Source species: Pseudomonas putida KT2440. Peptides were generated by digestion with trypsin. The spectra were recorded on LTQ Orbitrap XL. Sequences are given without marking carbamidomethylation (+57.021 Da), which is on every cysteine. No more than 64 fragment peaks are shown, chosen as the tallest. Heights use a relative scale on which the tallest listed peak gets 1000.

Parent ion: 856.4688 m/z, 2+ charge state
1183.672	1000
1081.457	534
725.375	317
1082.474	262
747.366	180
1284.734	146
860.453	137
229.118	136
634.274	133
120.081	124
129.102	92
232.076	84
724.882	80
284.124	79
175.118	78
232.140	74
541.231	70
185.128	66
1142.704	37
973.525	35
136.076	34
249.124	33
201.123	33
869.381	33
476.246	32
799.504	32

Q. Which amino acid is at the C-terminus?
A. Arginine, symbol R.

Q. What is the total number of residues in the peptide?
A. 16 residues.

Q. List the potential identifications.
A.
1. LDAQTPLLLITADDGR (99%)

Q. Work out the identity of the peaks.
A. 175.118 y1, 201.123 a2, 229.118 b2, 232.140 y2, 634.274 y6, 747.366 y7, 860.453 y8, 973.525 y9, 1183.672 y11, 1284.734 y12

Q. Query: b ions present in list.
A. b2.

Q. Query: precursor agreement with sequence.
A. Compared with the calculated m/z (856.4649), the error amounts to +4.6 ppm.

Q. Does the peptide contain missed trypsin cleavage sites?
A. It has none.

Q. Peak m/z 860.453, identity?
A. For m/z 860.453, the assignment is y8: the last 8 residues (LITADDGR), charge 1+.